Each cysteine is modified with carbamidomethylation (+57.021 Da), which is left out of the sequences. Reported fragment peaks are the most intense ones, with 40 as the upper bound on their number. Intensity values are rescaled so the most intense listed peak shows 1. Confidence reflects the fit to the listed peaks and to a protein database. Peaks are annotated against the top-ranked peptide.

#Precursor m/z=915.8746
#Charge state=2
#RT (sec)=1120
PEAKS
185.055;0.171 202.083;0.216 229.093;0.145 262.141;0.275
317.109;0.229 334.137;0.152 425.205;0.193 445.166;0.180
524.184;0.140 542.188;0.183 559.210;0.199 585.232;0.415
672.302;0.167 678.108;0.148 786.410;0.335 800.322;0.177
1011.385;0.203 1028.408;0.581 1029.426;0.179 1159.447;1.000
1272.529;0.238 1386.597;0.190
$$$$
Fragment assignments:
| m/z | ion |
|---|---|
| 185.055 | b2-NH3 |
| 202.083 | b2 |
| 229.093 | int(NN) |
| 262.141 | y2 |
| 317.109 | b3 |
| 425.205 | y3 |
| 445.166 | b4 |
| 542.188 | b5-NH3 |
| 559.210 | b5 |
| 585.232 | y4 |
| 672.302 | b6 |
| 800.322 | y6 |
| 1011.385 | y8-NH3 |
| 1028.408 | y8 |
| 1159.447 | y9 |
| 1272.529 | y10 |
| 1386.597 | y11 |
Proposed peptides:
1. NSDQNIMNNNTCYDK, probability 0.99
Molecular formula: C71H111N23O30S2
Monoisotopic mass: 1829.7309 Da
Bond coverage: 10 of 14
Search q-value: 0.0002
Observed mass: 1829.735 Da

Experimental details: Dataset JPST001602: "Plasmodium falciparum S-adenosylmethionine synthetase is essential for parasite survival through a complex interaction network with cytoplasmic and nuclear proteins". Sample conditions: organism: Plasmodium falciparum; strain: NF54; extract: streptavidin pull-down of biotinylated proteins; method: nanoLC-MS/MS Orbitrap Exploris 480 DDA positive mode. Digestion of the proteins employed trypsin. Acquired with HCD fragmentation.